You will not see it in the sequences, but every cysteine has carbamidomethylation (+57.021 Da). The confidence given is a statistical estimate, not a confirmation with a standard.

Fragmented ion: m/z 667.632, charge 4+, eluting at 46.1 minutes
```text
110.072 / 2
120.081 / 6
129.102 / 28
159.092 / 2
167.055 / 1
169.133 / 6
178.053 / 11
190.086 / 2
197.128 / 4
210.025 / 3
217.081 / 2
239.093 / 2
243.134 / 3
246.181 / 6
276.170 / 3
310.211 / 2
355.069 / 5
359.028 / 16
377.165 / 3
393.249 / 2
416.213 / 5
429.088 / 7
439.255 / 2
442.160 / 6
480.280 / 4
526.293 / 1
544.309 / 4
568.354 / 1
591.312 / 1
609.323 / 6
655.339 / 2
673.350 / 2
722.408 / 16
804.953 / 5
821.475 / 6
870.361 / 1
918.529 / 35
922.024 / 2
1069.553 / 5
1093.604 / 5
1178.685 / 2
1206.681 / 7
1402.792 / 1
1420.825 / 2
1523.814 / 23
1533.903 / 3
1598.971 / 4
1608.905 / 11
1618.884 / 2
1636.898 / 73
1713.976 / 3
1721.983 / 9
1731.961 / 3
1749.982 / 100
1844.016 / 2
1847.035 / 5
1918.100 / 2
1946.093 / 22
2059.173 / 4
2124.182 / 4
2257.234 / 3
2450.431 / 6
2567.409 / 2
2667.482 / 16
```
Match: SEKAKPALEDLRQGLLPVLESFKV, probability 99%
Elemental formula: C121H203N31O36
Bond coverage: 15 of 23
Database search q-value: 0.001
Protein's organism: Homo sapiens
Peak assignments: imm. F at 120.081; y3++ at 197.128; b2 at 217.081; int. LE at 243.134; y2 at 246.181; int. FK at 276.170; int. LPV at 310.211; y3 at 393.249; b4 at 416.213; int. PVLE at 439.255; y4 at 480.280; b5-H2O at 526.293; b5 at 544.309; y5-H2O at 591.312; y5 at 609.323; int. PVLESF at 673.350; y6 at 722.408; y7 at 821.475; y8 at 918.529; y16++ at 922.024; b10 at 1069.553; b14 at 1523.814; y14 at 1598.971; a15 at 1608.905; b15-H2O at 1618.884; b15 at 1636.898; y15 at 1713.976; a16 at 1721.983; b16-H2O at 1731.961; b16 at 1749.982; b17 at 1847.035; a18 at 1918.100; b18 at 1946.093; b19 at 2059.173; b21-H2O at 2257.234

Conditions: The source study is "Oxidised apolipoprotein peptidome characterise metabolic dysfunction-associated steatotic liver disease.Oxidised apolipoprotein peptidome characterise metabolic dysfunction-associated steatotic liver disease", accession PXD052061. The sample comes from Homo sapiens. Sample details: material: serum. The samples were not digested with a protease. Measurements were performed with Q Exactive as the instrument.